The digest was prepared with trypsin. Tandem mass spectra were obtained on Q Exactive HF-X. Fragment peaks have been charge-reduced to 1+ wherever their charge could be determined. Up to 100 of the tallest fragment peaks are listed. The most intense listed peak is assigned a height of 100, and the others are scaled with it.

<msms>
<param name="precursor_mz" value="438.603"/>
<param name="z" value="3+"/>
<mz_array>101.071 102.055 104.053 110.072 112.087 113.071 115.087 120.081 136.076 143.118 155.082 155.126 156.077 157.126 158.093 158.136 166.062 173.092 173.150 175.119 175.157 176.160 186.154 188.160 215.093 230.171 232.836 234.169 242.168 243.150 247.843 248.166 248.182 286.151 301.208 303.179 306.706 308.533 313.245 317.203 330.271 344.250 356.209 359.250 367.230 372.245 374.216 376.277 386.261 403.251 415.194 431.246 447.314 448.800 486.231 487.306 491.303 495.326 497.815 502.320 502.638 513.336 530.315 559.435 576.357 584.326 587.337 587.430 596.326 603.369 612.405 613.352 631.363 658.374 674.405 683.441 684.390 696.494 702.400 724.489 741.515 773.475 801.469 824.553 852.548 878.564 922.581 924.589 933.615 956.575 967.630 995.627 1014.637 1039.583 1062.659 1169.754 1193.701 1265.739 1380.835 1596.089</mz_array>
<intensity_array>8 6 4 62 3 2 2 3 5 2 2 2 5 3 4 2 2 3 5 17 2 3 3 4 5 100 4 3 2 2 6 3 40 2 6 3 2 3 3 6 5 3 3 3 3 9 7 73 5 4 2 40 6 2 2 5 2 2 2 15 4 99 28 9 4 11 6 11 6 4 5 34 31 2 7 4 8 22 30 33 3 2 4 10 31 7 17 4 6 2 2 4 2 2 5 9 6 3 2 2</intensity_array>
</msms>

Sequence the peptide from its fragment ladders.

In neutral form, the 3+ precursor at m/z 438.603 has a mass of 1312.787 Da.

We read the y series from the C-terminus, starting from water plus a proton (19.018):
y1 376.277: +357.259 = K(+229.16)
y2 513.336: +137.059 = H
y3 612.405: +99.069 = V
y4 683.441: +71.036 = A
Between the last y ion and the whole peptide (MH+): 630.35 = an unread stretch

From a start of one proton (1.007), the b ions read from the N-terminal end:
b1 317.203: +316.196 = S with the terminal +229.16
b2 431.246: +114.043 = N
b3 530.315: +99.069 = V
b4 631.363: +101.048 = T
b5 702.400: +71.037 = A
b6 801.469: +99.069 = V
What remains between the final b ion and the whole peptide (MH+, less water)? 494.31 = possibly H + K(+229.16)

(tmt)-SNVTAVHK(tmt) matches; calculated mass 1312.787 Da.

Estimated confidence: high
Fragment annotation: 230.171 -> intact tag | 513.336 -> y2 | 376.277 -> y1 | 110.072 -> imm. H | 431.246 -> b2 | 613.352 -> b4-H2O | 631.363 -> b4 | 702.400 -> b5 | 530.315 -> b3 | 502.320 -> a3 | 684.390 -> b5-H2O | 674.405 -> a5 | 317.203 -> b1 | 612.405 -> y3 | 683.441 -> y4 | 801.469 -> b6 | 403.251 -> a2 | 603.369 -> a4 | 359.250 -> y1-NH3 | 173.092 -> internal TA | 773.475 -> a6 | 155.082 -> internal TA-H2O | 495.326 -> y2-H2O | 306.706 -> y3++